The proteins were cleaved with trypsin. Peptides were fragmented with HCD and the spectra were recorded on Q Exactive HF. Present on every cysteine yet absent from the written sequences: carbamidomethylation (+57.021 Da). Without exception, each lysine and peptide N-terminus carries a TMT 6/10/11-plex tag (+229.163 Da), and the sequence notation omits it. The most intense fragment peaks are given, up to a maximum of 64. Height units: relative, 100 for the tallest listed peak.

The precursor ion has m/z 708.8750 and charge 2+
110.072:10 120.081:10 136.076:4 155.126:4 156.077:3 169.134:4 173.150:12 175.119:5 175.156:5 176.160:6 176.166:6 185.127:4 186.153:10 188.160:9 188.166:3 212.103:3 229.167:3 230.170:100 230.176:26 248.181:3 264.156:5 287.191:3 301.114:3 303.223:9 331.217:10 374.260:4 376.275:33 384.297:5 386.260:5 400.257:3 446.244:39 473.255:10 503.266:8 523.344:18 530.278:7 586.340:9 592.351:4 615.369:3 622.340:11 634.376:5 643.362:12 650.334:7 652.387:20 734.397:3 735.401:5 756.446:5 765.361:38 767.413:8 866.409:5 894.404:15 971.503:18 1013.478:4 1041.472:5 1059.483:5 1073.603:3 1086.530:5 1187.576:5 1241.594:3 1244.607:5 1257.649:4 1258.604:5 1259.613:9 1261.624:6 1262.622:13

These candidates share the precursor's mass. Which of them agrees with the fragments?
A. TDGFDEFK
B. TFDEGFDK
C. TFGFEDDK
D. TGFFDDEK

The answer is A. Matched b and y ions by option: 13 for A, 4 for B, 4 for C and 4 for D.

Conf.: 99%
Peak labels: immonium F = 120.081, cleaved tag = 230.170, a1 = 303.223, b1 = 331.217, y1 = 376.275, b2 = 446.244, b3 = 503.266, y2 = 523.344, a4 = 622.340, y3-H2O = 634.376, b4 = 650.334, y3 = 652.387, b5 = 765.361, y4 = 767.413, a6 = 866.409, b6 = 894.404, y6 = 971.503, a7 = 1013.478, b7 = 1041.472, y7 = 1086.530